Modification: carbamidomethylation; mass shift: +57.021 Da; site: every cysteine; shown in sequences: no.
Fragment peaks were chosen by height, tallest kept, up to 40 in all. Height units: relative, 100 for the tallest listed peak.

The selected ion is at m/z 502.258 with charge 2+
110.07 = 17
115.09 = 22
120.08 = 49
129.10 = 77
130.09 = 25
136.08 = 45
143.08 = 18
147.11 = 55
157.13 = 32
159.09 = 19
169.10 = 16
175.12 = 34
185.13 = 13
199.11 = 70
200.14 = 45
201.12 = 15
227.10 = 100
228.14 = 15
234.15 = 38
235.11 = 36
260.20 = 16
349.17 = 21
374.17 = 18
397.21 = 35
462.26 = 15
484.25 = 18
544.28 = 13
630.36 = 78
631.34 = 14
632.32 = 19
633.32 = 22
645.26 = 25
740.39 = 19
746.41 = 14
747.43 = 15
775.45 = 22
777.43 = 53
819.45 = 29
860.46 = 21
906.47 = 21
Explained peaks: y1 147.11; y2 234.15; y3 349.17; y4 462.26; y6 630.36; y7 777.43; y8 906.47; b2 227.10; b3 374.17; y1-H2O 129.10; y1-NH3 130.09; a2 199.11; internal AI-CO 157.13; internal PA 169.10; internal AI 185.13; internal PAID 397.21; internal PAIDS 484.25; F immonium 120.08
Rank 1: PEFPAIDSK
Assignment confidence: very strong
Intensity explained: 60%
Cleavages seen: 7 of 8
Order not shown by the fragments: P4-A5

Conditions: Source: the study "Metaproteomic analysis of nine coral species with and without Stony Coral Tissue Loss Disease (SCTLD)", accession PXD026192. Experimental condition: organism: Meandrina meandrites; material: coral nubbin (tissue with skeleton). Digestion was done with trypsin. Run on Orbitrap Fusion Lumos.